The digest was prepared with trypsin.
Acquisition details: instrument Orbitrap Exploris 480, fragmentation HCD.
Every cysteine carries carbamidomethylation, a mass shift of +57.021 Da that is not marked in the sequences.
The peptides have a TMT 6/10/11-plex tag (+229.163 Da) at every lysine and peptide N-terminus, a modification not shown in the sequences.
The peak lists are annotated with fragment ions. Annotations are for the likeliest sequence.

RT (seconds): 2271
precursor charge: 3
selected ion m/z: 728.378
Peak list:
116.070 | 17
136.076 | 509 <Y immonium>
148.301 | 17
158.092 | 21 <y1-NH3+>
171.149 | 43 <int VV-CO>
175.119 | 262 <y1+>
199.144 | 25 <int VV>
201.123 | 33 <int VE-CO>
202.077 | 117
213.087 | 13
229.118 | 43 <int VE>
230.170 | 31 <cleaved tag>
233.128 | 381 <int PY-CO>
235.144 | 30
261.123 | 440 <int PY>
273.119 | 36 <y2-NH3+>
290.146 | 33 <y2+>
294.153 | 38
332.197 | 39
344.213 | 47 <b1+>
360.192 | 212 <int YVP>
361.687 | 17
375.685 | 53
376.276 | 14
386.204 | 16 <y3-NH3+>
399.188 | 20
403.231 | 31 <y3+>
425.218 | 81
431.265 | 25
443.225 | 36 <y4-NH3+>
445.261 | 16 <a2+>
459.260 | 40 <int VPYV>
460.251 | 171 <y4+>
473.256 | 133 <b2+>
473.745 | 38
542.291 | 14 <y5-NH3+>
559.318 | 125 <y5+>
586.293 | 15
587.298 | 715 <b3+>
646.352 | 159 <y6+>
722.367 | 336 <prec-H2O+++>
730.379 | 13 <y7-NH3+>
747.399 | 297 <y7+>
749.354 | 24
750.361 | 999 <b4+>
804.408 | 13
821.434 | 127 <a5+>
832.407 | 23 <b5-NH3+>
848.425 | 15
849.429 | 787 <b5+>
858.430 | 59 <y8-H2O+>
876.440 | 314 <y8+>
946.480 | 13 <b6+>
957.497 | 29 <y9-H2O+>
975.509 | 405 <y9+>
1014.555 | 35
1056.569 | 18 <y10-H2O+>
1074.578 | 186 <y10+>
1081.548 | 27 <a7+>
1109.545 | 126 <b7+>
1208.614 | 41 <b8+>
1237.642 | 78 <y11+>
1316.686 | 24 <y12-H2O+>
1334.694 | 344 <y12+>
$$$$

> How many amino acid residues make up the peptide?
It contains 17 residues.

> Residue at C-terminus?
That is arginine (R).

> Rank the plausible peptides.
NENYVPYVVETSVGLDR (prob. 99%)